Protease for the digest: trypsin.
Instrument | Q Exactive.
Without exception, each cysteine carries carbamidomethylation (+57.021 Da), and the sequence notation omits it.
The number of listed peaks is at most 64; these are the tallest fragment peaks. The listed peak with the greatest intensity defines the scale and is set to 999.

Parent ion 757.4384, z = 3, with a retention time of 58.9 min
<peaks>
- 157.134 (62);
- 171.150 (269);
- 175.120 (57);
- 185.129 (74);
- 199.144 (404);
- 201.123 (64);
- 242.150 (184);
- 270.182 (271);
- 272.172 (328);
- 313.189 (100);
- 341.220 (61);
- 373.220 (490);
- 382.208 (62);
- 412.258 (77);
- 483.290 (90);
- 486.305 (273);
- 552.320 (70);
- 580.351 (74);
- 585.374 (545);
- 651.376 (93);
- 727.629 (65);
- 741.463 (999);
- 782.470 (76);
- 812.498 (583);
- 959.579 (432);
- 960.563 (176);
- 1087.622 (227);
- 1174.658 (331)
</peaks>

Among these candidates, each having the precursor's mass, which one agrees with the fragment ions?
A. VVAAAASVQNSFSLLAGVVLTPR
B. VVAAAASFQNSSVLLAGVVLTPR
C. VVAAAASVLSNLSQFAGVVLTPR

Answer C: VVAAAASVLSNLSQFAGVVLTPR.

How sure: high, 99%
Fragment annotation: 175.120 [y1], 272.172 [y2], 373.220 [y3], 486.305 [y4], 585.374 [y5], 741.463 [y7], 812.498 [y8], 959.579 [y9], 1087.622 [y10], 1174.658 [y11], 199.144 [b2], 270.182 [b3], 341.220 [b4], 412.258 [b5], 483.290 [b6], 782.470 [b9], 552.320 [b7-H2O], 651.376 [b8-H2O], 171.150 [a2], 201.123 [internal LS], 242.150 [internal VAA], 313.189 [internal VAAA]